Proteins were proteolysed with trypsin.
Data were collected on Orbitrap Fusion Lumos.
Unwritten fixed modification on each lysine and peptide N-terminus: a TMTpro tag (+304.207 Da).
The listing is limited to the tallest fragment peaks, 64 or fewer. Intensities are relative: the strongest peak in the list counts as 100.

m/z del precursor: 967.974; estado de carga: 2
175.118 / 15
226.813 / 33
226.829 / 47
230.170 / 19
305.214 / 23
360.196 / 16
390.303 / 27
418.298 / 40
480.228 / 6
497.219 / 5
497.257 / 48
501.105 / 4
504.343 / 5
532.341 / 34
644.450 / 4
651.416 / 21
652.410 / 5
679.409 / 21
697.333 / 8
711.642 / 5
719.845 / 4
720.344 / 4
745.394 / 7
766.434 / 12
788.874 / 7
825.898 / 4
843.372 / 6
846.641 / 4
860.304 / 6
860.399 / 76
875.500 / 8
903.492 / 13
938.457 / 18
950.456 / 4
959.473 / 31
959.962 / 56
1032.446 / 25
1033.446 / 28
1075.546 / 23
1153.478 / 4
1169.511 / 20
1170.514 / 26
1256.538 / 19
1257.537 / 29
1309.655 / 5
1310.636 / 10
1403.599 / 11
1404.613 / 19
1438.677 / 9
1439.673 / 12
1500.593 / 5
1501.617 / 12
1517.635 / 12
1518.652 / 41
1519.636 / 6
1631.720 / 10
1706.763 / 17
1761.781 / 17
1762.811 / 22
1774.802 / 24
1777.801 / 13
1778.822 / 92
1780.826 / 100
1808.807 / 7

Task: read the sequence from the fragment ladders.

The 2+ precursor at m/z 967.974 corresponds to a neutral mass of 1933.933 Da.

y series, read from the C-terminus, beginning at water plus a proton (19.018):
y1 175.118: +156.100 = R
y3 360.196: +185.078 = a gap that fits A + N, or G + Q (order open)
y4 497.257: +137.061 = H
y6 697.333: +200.076 = a gap that fits A + E, or C + P (order open)
y7 860.399: +163.066 = Y
y9 1032.446: +172.047 = a gap that fits D + G (order open)
y10 1169.511: +137.065 = H
y11 1256.538: +87.027 = S
y12 1403.599: +147.061 = F
y13 1517.635: +114.036 = N
Last y -> MH+ (whole peptide): 417.31 = L/I with the terminal +304.21

b ladder, starting at 1.007 for a proton, read from the N-terminus:
b1 418.298: +417.291 = L/I with the terminal +304.21
b2 532.341: +114.043 = N
b3 679.409: +147.068 = F
b4 766.434: +87.025 = S
b5 903.492: +137.058 = H
b7 1075.546: +172.054 = a gap that fits D + G (order open)
b9 1309.655: +234.109 = a gap that fits A + Y, or F + S, or H + P (order open)

Given the precursor mass, the b ion at 1309.655 and the y ion at 697.333 break bonds that are 71.04 apart: A
Given the precursor mass, the b ion at 1309.655 and the y ion at 497.257 break bonds that are 129.04 apart: E

Partial sequence: LNFSH[172.054]YAEH[185.078]R. Leu and Ile weigh the same, so both are written L.

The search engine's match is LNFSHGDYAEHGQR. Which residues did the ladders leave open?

Gap 172.054 -> GD (172.048)
Gap 185.078 -> GQ (185.080)
Whole peptide: calculated 1933.936 Da, measured 1933.933.

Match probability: 99%
Ion assignments: 860.40 (y7) | 497.26 (y4) | 418.30 (b1) | 532.34 (b2) | 959.47 (precursor-NH3 2+) | 1257.54 (y11 13C) | 1033.45 (y9 13C) | 390.30 (a1) | 1170.51 (y10 13C) | 1032.45 (y9) | 305.21 (cleaved tag) | 1075.55 (b7) | 679.41 (b3) | 651.42 (a3) | 1169.51 (y10) | 1256.54 (y11) | 360.20 (y3) | 175.12 (y1) | 903.49 (b5) | 1517.64 (y13) | 766.43 (b4) | 1439.67 (b10 13C) | 1403.60 (y12) | 1438.68 (b10) | 697.33 (y6) | 875.50 (a5) | 480.23 (y4-NH3) | 843.37 (y7-NH3) | 1309.66 (b9) | 504.34 (a2) | 720.34 (b10 2+ 13C) | 719.85 (b10 2+)